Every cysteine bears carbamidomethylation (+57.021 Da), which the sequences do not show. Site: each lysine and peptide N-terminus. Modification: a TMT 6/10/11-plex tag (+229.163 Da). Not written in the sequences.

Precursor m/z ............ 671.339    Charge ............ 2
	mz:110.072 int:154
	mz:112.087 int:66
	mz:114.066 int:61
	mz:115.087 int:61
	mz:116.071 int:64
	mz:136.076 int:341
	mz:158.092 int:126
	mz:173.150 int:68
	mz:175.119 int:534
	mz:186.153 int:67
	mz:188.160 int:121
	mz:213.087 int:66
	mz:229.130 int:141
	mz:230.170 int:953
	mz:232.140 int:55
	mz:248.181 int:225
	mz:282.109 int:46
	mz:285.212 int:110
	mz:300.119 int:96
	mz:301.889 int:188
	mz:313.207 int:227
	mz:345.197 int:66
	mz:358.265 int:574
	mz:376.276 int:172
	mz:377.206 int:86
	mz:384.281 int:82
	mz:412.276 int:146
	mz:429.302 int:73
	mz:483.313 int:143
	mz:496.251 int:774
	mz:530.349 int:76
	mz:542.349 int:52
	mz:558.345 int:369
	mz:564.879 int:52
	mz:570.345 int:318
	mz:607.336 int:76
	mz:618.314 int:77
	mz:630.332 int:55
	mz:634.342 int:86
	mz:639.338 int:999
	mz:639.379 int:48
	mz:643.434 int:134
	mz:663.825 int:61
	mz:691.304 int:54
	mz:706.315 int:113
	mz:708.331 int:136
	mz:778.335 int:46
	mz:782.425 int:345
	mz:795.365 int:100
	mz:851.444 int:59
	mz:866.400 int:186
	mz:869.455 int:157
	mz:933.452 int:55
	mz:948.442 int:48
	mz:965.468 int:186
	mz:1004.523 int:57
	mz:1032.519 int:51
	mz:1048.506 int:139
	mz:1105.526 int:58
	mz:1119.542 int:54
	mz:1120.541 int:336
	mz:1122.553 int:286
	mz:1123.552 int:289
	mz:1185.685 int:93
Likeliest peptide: M[Oxidation]VASPDSYAR
Certainty: secure
PTMs: oxidation on M1
Chemical formula: C54[13C]4H93N14[15N]O19S
Theoretical neutral mass: 1340.6597 Da
Bonds covered: 7 of 9
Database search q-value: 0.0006
Protein: Alpha-sarcoglycan (Sgca, P82350)
Neutral mass: 1340.663 Da
Order not fixed by the main ion series: P5-D6, Y8-A9
Annotated peaks:
	mz:110.072 int:154 [?]
	mz:112.087 int:66 [imm. R-NH3]
	mz:114.066 int:61 [?]
	mz:115.087 int:61 [?]
	mz:116.071 int:64 [?]
	mz:136.076 int:341 [imm. Y]
	mz:158.092 int:126 [y1-NH3]
	mz:173.150 int:68 [?]
	mz:175.119 int:534 [y1]
	mz:186.153 int:67 [?]
	mz:188.160 int:121 [?]
	mz:213.087 int:66 [?]
	mz:229.130 int:141 [y2-NH3]
	mz:230.170 int:953 [intact tag]
	mz:232.140 int:55 [?]
	mz:248.181 int:225 [?]
	mz:282.109 int:46 [SPD-H2O internal]
	mz:285.212 int:110 [?]
	mz:300.119 int:96 [SPD internal]
	mz:301.889 int:188 [?]
	mz:313.207 int:227 [?]
	mz:345.197 int:66 [?]
	mz:358.265 int:574 [?]
	mz:376.276 int:172 [?]
	mz:377.206 int:86 [b1]
	mz:384.281 int:82 [?]
	mz:412.276 int:146 [b2-CH4SO]
	mz:429.302 int:73 [?]
	mz:483.313 int:143 [b3-CH4SO]
	mz:496.251 int:774 [y4]
	mz:530.349 int:76 [?]
	mz:542.349 int:52 [?]
	mz:558.345 int:369 [?]
	mz:564.879 int:52 [?]
	mz:570.345 int:318 [b4-CH4SO]
	mz:607.336 int:76 [?]
	mz:618.314 int:77 [?]
	mz:630.332 int:55 [?]
	mz:634.342 int:86 [b4]
	mz:639.338 int:999 [precursor-CH4SO++]
	mz:639.379 int:48 [?]
	mz:643.434 int:134 [?]
	mz:663.825 int:61 [?]
	mz:691.304 int:54 [y6-NH3]
	mz:706.315 int:113 [?]
	mz:708.331 int:136 [y6]
	mz:778.335 int:46 [y7-NH3]
	mz:782.425 int:345 [b6-CH4SO]
	mz:795.365 int:100 [y7]
	mz:851.444 int:59 [?]
	mz:866.400 int:186 [y8]
	mz:869.455 int:157 [b7-CH4SO]
	mz:933.452 int:55 [b7]
	mz:948.442 int:48 [y9-NH3]
	mz:965.468 int:186 [y9]
	mz:1004.523 int:57 [?]
	mz:1032.519 int:51 [b8-CH4SO]
	mz:1048.506 int:139 [?]
	mz:1105.526 int:58 [?]
	mz:1119.542 int:54 [?]
	mz:1120.541 int:336 [?]
	mz:1122.553 int:286 [?]
	mz:1123.552 int:289 [?]
	mz:1185.685 int:93 [?]

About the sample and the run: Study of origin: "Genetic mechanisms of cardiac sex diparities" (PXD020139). This one is from Mus musculus. Sample details: material: heart; mixed conditions: sexes and strains or genotypes in one TMT set; fraction: 3. Digested with trypsin. The peptide ions were fragmented by HCD; the mass spectrometer was Q Exactive HF.